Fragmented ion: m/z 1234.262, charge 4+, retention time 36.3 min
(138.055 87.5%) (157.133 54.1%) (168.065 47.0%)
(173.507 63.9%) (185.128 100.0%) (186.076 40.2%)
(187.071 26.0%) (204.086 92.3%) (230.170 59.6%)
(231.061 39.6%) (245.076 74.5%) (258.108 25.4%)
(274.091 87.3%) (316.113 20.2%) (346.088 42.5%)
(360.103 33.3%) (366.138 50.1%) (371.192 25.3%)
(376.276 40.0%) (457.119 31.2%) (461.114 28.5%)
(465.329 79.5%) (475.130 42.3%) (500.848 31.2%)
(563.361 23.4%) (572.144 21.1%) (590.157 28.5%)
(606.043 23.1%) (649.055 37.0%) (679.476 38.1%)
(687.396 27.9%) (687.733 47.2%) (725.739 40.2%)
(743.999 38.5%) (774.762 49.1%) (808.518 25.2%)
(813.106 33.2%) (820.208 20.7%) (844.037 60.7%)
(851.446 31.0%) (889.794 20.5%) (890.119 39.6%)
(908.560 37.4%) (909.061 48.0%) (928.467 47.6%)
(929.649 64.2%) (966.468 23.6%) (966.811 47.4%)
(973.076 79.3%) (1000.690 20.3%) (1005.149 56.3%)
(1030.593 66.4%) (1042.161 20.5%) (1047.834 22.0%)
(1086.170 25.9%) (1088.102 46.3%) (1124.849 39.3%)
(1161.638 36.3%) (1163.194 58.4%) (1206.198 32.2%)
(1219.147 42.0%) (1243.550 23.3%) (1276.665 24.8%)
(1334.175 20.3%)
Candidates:
1. LAADEDDDDDDEEDDDEDDDDDDFDDEEAEEK[TMT6plex]APVK[TMT6plex]K[TMT6plex], very strong, 99%
Chemical formula: C191[13C]12H300N43[15N]3O96
Cleavages seen: 20 of 36
Source protein: Nucleophosmin (NPM1, P06748)
Neutral mass: 4933.019 Da
Residues the ladder does not order: L1-A2, A3-D4, E5-D15, E17-D18, P34-K36
Identified fragments: 185.128 b2 | 465.329 y4^2 | 973.076 y11^2 | 245.076 internal DE | 1030.593 y12^2 | 929.649 y4 | 844.037 y9^2 | 230.170 intact tag | 157.133 a2 | 774.762 y14^3 | 909.061 y10^2 M+1 | 687.733 y12^3 M+1 | 1088.102 y13^2 | 346.088 internal DDD | 475.130 internal DEDD | 1219.147 y15^2 | 725.739 y13^3 | 376.276 y1 | 231.061 internal DD | 743.999 y7^2 | 679.476 y6^2 | 908.560 y10^2 | 649.055 y11^3 | 1161.638 y14^2 | 360.103 internal DED | 813.106 y15^3 | 500.848 y5^2 | 851.446 y16^3 | 461.114 internal DDDD | 687.396 y12^3 | 187.071 internal AD | 1086.170 y22^3 | 258.108 internal AAD | 371.192 b4 | 808.518 y8^2 | 1276.665 y16^2 | 966.468 y19^3 | 606.043 y10^3 | 1047.834 y21^3 | 889.794 y17^3 | 1000.690 y5 | 1334.175 y17^2 | 316.113 internal ADE

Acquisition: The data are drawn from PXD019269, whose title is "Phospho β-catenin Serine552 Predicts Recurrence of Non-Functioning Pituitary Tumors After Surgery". Organism(s): Homo sapiens. Experimental condition: material: pituitary tumour tissue; clinical group: non-functioning pituitary tumour; extract: TiO2 phosphopeptide enrichment; tmt channels: non-invasive/non-recurrent (126), invasive (127, 129), recurrent (130); fraction: bRPLC fraction 10. Proteins were proteolysed with trypsin. MS instrument: LTQ Orbitrap | fragmentation: HCD.